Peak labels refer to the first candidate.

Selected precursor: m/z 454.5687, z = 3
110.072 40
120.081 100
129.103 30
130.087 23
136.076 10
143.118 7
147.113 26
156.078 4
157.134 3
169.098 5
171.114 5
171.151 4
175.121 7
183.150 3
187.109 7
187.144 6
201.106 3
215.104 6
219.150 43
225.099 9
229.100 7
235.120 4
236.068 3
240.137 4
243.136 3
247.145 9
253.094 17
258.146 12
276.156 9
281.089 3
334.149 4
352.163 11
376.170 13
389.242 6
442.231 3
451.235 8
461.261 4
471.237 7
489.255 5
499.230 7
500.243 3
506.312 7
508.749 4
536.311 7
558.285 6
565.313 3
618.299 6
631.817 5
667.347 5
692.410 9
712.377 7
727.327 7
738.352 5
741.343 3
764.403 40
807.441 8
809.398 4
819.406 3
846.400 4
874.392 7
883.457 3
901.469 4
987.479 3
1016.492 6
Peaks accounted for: 147.113 y1 +K, 276.156 y2 +E, 389.242 y3 +L, 536.311 y4 +F, 667.347 y5 +M, 764.403 y6 +P, 901.469 y7 +H, 451.235 y7(2+), 1016.492 y8 +D, 508.749 y8(2+), 558.285 y9(2+) +V, 631.817 y10(2+) +F, 247.145 b2 +VF, 129.103 y1-18, 130.087 y1-17, 258.146 y2-18, 883.457 y7-18, 442.231 y7-18(2+), 219.150 a2, 187.109 internal VD-28, 201.106 internal PM-28, 215.104 internal VD, 225.099 internal DH-28, 229.100 internal PM, 235.120 internal HP, 243.136 internal LE, 253.094 internal DH, 352.163 internal VDH, 376.170 internal PMF, 489.255 internal PMFL, 499.230 internal FVDH, 618.299 internal PMFLE, 110.072 H immonium, 120.081 F immonium
Peptide: VFVDHPMFLEK (prob. 99%)
Modified residues: none | Elemental formula: C65H96N14O16S | Calculated mass: 1360.6849 Da | Error: -0.5 ppm | Explained intensity: 76% | Bonds covered: 10 of 10 | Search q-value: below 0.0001 | Precursor neutral mass: 1360.684 Da | Order not fixed by the main ion series: none

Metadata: Protease used: trypsin. Precursor fragmentation: HCD.